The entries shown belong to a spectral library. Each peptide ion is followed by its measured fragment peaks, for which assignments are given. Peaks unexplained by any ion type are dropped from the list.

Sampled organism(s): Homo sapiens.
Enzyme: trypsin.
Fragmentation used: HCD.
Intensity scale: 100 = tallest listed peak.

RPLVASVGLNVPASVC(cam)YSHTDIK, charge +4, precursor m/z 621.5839
110.072 8 imm. H
129.103 8 y1-H2O
130.087 4 y1-NH3
136.076 8 imm. Y
141.103 9 internal PA-CO
143.118 6 internal VA-CO
147.113 10 y1
169.098 12 internal PA
171.113 7 internal VA
186.124 12 internal NV-CO
214.119 4 internal NV
228.135 7 internal LN
238.119 4 internal PAS-H2O
256.129 10 internal PAS
260.197 26 y2
285.156 13 internal GLN
303.690 5 b6-H2O++
327.203 4 internal LNV
353.225 4 b7-H2O++
384.224 5 internal VGLN
390.741 14 b8++
447.284 5 b9++
459.887 7 y12+++
460.222 10 y12+++ M+1
466.315 5 b4
476.273 4 y4
504.304 12 b10++
537.352 7 b5
553.839 14 b11++
605.282 11 y10++
606.372 13 b6-H2O
624.384 25 b6
640.802 7 y11++
680.321 8 y12-H2O++
689.328 100 y12++
695.458 7 a7
700.363 7 y6
723.453 19 b7
738.859 5 y13++
739.365 8 y13++ M+1
780.474 50 b8
795.885 4 y14++
863.430 7 y7
872.418 4 y16-NH3++
872.920 5 y16-NH3++ M+1
880.934 4 y16++
893.558 17 b9
1007.601 31 b10
1023.459 15 y8
1106.668 7 b11
1122.519 4 y9
1209.554 9 y10
1377.643 13 y12
ID confidence: near certain

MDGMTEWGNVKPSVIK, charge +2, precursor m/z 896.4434
104.053 14 imm. M
129.103 33 y1-H2O
130.087 17 y1-NH3
147.113 30 y1
159.092 10 imm. W
231.098 8 internal TE
247.075 14 b2
260.197 28 y2
266.150 6 internal PSV-H2O
284.161 14 internal PSV
290.118 5 internal GMT
304.097 77 b3
358.151 5 internal WGN
397.246 10 internal PSVI
405.145 8 internal DGMT
407.142 10 a4
412.256 7 internal VKPS
435.137 7 b4
446.299 6 y4
457.221 8 internal WGNV
518.174 8 b5-H2O
525.340 12 y5-H2O
536.185 7 b5
543.351 100 y5
564.333 11 y10++
647.217 13 b6-H2O
665.228 11 b6
671.446 36 y6
679.379 18 y12++
770.514 12 y7
773.412 21 y14++
830.927 7 y15++
833.299 5 b7-H2O
851.307 7 b7
884.557 15 y8
887.437 10 precursor-H2O++
924.559 5 y9-NH3
941.580 73 y9
1110.636 5 y10-NH3
1121.440 11 b10
1127.660 59 y10
1256.705 25 y11
1357.750 29 y12
ID confidence: near certain

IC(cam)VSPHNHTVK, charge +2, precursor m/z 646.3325
110.072 21 imm. H
129.102 36 y1-H2O
130.087 19 y1-NH3
133.043 7 imm. C(cam)
147.113 41 y1
232.112 31 internal C(cam)V-CO
246.127 24 a2
246.181 26 y2
260.107 13 internal C(cam)V
274.122 100 b2
347.139 19 internal C(cam)VS
347.229 7 y3
368.199 13 y6++
373.191 15 b3
416.726 13 y7++
460.243 7 y8++
484.290 14 y4
514.741 7 b9-H2O++
564.273 7 b10-H2O++
581.282 6 y10-NH3++
589.789 36 y10++
598.330 21 y5
686.336 5 internal PHNHTV
735.389 22 y6
814.432 16 y7-H2O
815.419 16 y7-NH3
832.441 85 y7
901.463 16 y8-H2O
902.454 14 y8-NH3
919.475 71 y8
1000.531 17 y9-H2O
1018.544 72 y9
ID confidence: near certain

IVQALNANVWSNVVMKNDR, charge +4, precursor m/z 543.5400
159.092 60 imm. W
175.120 53 y1
185.166 93 a2
186.087 14 internal NA
200.104 13 internal QA
202.083 26 internal SN
228.136 23 internal VQ
299.173 16 internal VQA
301.149 15 internal SNV
341.219 18 b3
404.193 15 y3
412.258 26 b4
488.259 22 y8++
531.772 100 y9++
624.818 81 y10++
663.326 71 y5
674.346 15 y11++
762.395 68 y6
1062.529 17 y9
1063.541 19 y9 M+1
ID confidence: near certain

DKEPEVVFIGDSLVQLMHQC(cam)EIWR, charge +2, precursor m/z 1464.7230
120.081 17 imm. F
175.120 32 y1
227.103 25 b2-NH3
244.130 17 b2
326.172 62 internal PEV
355.161 20 b3-H2O
361.199 22 y2
373.172 32 b3
425.239 33 internal PEVV
474.283 16 y3
572.307 28 internal PEVVF
599.269 9 b5
670.341 15 a6
698.336 44 b6
763.358 26 y5
779.395 15 b7-H2O
797.407 64 b7
891.415 41 y6
944.474 42 b8
992.985 9 y16++
1028.475 76 y7
1057.559 63 b9
1114.588 14 b10
1159.515 52 y8
1229.607 23 b11
1230.612 27 b11 M+1
1272.601 27 y9
1278.644 97 y21++
1400.665 51 y10
1407.211 30 y23++
1455.722 21 precursor-H2O++
1456.218 43 precursor-NH3++
1499.724 25 y11
1528.791 13 b14
1529.795 17 b14 M+1
1612.821 15 y12
1699.845 74 y13
1814.865 9 y14
1871.894 100 y15
1984.985 40 y16
2132.048 50 y17
2231.123 15 y18
2232.120 22 y18 M+1
ID confidence: near certain